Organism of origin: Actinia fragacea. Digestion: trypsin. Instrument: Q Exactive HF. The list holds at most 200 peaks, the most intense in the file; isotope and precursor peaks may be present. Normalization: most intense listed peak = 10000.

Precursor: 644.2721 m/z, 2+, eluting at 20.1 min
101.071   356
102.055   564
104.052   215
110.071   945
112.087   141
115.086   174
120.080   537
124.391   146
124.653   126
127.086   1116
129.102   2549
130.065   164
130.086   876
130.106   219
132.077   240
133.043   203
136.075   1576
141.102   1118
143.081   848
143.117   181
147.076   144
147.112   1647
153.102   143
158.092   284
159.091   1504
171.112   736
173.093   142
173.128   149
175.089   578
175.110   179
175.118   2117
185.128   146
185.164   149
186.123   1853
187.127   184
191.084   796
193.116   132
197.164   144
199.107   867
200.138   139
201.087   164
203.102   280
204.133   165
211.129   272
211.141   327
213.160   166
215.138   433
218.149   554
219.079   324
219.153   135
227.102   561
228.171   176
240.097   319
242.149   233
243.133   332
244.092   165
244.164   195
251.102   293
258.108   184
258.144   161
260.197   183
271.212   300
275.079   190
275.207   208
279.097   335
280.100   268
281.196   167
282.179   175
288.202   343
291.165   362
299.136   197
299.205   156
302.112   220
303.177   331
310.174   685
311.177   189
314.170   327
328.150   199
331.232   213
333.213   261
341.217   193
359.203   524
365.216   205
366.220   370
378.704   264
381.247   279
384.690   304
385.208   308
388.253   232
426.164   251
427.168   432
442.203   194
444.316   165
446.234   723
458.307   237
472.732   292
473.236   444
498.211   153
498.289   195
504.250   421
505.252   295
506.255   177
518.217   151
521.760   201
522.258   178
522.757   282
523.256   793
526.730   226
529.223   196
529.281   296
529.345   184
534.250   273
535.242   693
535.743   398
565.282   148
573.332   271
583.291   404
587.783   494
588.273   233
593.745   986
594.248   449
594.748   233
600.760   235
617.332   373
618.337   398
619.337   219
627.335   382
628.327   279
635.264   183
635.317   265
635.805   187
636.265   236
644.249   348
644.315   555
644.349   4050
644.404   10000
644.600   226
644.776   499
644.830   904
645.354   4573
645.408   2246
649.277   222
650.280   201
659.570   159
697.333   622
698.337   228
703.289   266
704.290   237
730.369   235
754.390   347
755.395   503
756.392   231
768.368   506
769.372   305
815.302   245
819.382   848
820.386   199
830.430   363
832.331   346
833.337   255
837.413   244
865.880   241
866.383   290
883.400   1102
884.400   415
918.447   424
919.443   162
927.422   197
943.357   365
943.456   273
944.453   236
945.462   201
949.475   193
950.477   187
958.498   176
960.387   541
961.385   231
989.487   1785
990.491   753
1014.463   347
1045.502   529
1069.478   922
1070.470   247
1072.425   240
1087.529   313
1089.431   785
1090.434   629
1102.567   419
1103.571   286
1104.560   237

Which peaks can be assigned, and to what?
147.11 = y_1 | 310.17 = y_2 | 473.24 = y_3 | 703.29 = y_5 | 832.33 = y_6 | 960.39 = y_7 | 1089.43 = y_8 | 593.75 = y_9(2+) | 199.11 = b_2 | 328.15 = b_3 | 815.30 = b_7 | 129.10 = y_1-H2O | 130.09 = y_1-NH3 | 943.36 = y_7-NH3 | 171.11 = a_2 | 635.26 = parent-H2O(2+) | 101.07 = immonium Q | 102.06 = immonium E | 136.08 = immonium Y | 130.11 = y_1-H2O+i | 311.18 = y_2+i | 594.25 = y_9(2+)+i | 594.75 = y_9(2+)+2i | 704.29 = y_5+i | 833.34 = y_6+i | 961.39 = y_7+i | 1090.43 = y_8+i

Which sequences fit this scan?
TPEQEDDYYK
Conf.: near certain

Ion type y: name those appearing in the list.
y1, y2, y3, y5, y6, y7, y8 and y9.

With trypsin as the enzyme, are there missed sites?
No missed cleavages.